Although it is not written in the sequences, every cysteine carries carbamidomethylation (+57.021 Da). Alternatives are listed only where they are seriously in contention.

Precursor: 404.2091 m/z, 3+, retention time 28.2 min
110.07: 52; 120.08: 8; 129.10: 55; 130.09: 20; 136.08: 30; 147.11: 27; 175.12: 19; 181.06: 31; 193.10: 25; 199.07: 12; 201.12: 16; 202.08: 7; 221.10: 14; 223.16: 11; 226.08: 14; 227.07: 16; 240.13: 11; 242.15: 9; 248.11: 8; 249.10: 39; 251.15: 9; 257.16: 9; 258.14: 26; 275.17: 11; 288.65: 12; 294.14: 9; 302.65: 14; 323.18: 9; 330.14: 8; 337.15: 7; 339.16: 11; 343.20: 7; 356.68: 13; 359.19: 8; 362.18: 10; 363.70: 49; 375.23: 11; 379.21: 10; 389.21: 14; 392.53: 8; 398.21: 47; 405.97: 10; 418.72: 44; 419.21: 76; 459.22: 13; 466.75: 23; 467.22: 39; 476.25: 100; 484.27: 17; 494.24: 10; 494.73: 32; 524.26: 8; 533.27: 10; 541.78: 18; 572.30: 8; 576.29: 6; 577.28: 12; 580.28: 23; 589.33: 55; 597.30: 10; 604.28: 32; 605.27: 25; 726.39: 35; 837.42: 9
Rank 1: QDLQHISNQK
Chance of being right: 99%
Theoretical neutral mass: 1209.6102 Da
Matched intensity: 70%
Cleavages seen: 8 of 9
Protein: Aspartate-rich protein 1 (DRICH1, Q6PGQ1)
Protein positions: 57-66
Protein's organism: Homo sapiens
Fragment matches: 147.11 (y1), 275.17 (y2), 389.21 (y3), 476.25 (y4), 589.33 (y5), 726.39 (y6), 363.70 (y6^2), 484.27 (y8^2), 323.18 (y8^3), 541.78 (y9^2), 129.10 (y1-18), 130.09 (y1-17), 257.16 (y2-18), 258.14 (y2-17), 459.22 (y4-17), 572.30 (y5-17), 837.42 (y7-17), 418.72 (y7-18^2), 419.21 (y7-17^2), 533.27 (y9-17^2), 226.08 (b2-18), 227.07 (b2-17), 339.16 (b3-18), 467.22 (b4-18), 604.28 (b5-18), 605.27 (b5-17), 302.65 (b5-18^2), 359.19 (b6-18^2), 398.21 (precursor-18^3), 201.12 (internal IS), 202.08 (internal SN), 223.16 (internal HI-28), 242.15 (internal LQ), 251.15 (internal HI), 330.14 (internal SNQ), 379.21 (internal LQH), 494.24 (internal DLQH), 110.07 (imm(H))

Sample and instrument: The sample originates from Homo sapiens. Fragmentation was done with HCD.